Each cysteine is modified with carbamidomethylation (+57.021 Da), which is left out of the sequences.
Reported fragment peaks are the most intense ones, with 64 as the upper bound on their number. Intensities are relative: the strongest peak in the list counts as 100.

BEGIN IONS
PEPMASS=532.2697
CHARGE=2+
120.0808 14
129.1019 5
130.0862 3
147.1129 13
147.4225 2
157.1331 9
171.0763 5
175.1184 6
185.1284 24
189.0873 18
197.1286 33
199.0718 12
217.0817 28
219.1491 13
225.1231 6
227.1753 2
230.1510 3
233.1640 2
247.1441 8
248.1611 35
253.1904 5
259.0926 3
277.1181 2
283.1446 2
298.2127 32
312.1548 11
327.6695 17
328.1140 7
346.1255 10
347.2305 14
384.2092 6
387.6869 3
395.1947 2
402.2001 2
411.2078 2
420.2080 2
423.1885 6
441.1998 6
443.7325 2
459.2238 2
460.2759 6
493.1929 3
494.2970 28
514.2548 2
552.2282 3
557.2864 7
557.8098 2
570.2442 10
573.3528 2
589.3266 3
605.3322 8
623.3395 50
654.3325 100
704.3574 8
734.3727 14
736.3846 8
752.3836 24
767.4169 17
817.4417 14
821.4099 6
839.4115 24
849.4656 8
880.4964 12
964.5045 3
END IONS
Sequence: [Gln->pyro-Glu]-QLSEEFVTK 99%
Mods: cyclisation to pyroglutamate on the N-terminus | Calculated monoisotopic mass: 1062.5233 Da | Precursor error: +1.4 ppm | Backbone bonds with an ion: 7 of 8 | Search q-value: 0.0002 | Organism: Trichoplusia ni | Observed mass: 1062.525 Da
Ions assigned:
* 120.0808 = F immonium
* 129.1019 = y1-18
* 130.0862 = y1-17
* 147.1129 = y1
* 189.0873 = SE-28 internal
* 197.1286 = a2
* 199.0718 = SE-18 internal
* 217.0817 = SE internal
* 219.1491 = FV-28 internal
* 225.1231 = b2
* 230.1510 = y2-18
* 247.1441 = FV internal
* 248.1611 = y2
* 259.0926 = EE internal
* 277.1181 = EF internal
* 312.1548 = b3
* 328.1140 = SEE-18 internal
* 346.1255 = SEE internal
* 347.2305 = y3
* 411.2078 = y7-18^2
* 420.2080 = y7^2
* 423.1885 = b4-18
* 441.1998 = b4
* 493.1929 = SEEF internal
* 494.2970 = y4
* 552.2282 = b5-18
* 570.2442 = b5
* 605.3322 = y5-18
* 623.3395 = y5
* 734.3727 = y6-18
* 752.3836 = y6
* 821.4099 = y7-18
* 839.4115 = y7

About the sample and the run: The study covers Spodoptera frugiperda and Trichoplusia ni. The sample: strain: High Five; material: cells; extract: tryptic peptides, high pH reversed-phase prefractionated; method: MaxQuant Andromeda peak list, HCD FTMS. The proteins underwent trypsin digestion. Fragment peaks have been charge-reduced to 1+ wherever their charge could be determined.